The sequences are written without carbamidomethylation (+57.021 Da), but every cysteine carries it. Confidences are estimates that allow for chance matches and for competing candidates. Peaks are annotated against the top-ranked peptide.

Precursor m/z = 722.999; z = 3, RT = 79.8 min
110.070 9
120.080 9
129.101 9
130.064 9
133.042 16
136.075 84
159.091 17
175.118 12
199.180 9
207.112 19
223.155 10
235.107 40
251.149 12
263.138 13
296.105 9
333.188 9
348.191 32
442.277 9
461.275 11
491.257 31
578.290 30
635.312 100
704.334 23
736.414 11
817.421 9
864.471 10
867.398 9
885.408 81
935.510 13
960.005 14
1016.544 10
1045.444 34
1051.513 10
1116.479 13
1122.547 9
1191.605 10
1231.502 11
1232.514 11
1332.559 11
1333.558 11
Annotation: 133.042 = imm. C(cam); 136.075 = imm. Y; 159.091 = imm. W; 175.118 = y1; 207.112 = a2; 235.107 = b2; 333.188 = y3; 348.191 = b3; 461.275 = b4; 491.257 = y5; 578.290 = y6; 635.312 = y7; 704.334 = y8-H2O; 817.421 = b7-H2O; 867.398 = y9-H2O; 885.408 = y9; 1045.444 = y10; 1051.513 = b9; 1116.479 = y11; 1122.547 = b10; 1231.502 = y12; 1232.514 = y12 isotope; 1332.559 = y13; 1333.558 = y13 isotope
Top candidate: YAILSTWTDACYSGSGTASR
Match probability: 99%
Other contenders: n/a
Explained intensity: 79%
Bond coverage: 13 of 19
Precursor neutral mass: 2165.975 Da
Order not fixed by the main ion series: Y1-A2, S5-W7, Y12-S13, G16-T17, A18-S19

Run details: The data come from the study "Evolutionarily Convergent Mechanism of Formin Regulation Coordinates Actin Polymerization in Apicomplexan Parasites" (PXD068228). Organism(s): Toxoplasma gondii ME49. Sample conditions: strain: ME49; extract: in-gel tryptic digest. Proteins were proteolysed with trypsin. Acquisition was done on Orbitrap Eclipse.